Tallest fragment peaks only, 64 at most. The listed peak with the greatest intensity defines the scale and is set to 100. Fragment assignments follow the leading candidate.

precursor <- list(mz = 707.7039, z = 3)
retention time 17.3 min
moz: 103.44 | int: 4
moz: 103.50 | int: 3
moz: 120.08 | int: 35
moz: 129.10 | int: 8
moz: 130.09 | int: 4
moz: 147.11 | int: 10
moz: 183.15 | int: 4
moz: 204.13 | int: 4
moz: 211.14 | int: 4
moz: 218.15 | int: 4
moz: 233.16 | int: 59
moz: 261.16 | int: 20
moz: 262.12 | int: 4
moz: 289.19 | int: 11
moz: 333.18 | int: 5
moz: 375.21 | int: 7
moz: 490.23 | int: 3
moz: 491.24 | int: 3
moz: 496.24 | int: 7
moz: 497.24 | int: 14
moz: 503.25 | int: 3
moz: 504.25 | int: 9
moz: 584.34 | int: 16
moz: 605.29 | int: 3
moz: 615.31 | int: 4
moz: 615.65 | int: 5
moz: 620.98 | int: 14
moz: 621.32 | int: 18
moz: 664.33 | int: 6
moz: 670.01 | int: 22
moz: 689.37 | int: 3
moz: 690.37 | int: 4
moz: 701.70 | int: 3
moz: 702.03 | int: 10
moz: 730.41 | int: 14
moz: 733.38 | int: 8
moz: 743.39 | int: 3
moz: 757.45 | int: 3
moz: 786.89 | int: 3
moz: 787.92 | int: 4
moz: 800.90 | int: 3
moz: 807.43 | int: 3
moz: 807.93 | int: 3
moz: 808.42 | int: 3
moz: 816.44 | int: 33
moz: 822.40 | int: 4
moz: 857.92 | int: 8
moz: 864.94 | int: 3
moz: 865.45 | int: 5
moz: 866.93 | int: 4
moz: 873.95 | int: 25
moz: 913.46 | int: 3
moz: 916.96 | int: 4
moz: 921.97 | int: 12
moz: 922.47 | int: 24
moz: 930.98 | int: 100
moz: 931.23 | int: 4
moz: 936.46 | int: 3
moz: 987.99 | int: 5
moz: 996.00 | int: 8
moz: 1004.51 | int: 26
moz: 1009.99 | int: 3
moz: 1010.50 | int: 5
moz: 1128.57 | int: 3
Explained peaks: y1+ +K at 147.11; y2+ +A at 218.15; y3+ +A at 289.19; y5+ +SD at 491.24; y6+ +N at 605.29; y7+ +K at 733.38; y13++ at 730.41; y14++ +D at 787.92; y15++ +G at 816.44; y16++ +D at 873.95; y17++ +N at 930.98; y17+++ at 620.98; y18+++ +F at 670.01; b2+ +LF at 261.16; b3+ +N at 375.21; b4+ +D at 490.23; b9+ at 1004.51; b16++ at 916.96; b18++ +AA at 987.99; y1-H2O+ at 129.10; y1-NH3+ at 130.09; y16-H2O++ at 864.94; y17-H2O++ at 921.97; y17-NH3++ at 922.47; y18-NH3++ at 996.00; a2+ at 233.16; p-H2O+++ at 701.70; p-NH3+++ at 702.03; internal-FN at 262.12; immonium F at 120.08; y17+++ iso1 at 621.32; y16-H2O++ iso1 at 865.45
Interpretation: LFNDGDTKLRLDKNSDAAK (prob. 0.99)
Chemical formula: C90H149N27O32 | Calculated mass: 2120.0862 Da | Precursor mass error: +1.7 ppm | Bond coverage: 13 of 18 | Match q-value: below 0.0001 | Protein: Tetratricopeptide repeat protein (Amuc_0965, B2UQR2) | Species: Akkermansia muciniphila | Observed mass: 2120.090 Da

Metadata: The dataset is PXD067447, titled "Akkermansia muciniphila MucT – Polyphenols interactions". This one is from Akkermansia muciniphila ATCC BAA-835. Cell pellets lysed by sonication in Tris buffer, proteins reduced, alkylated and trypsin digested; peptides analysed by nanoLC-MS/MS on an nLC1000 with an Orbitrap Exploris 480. Digestion: trypsin. Precursors were fragmented using HCD; instrument: Orbitrap Exploris 480.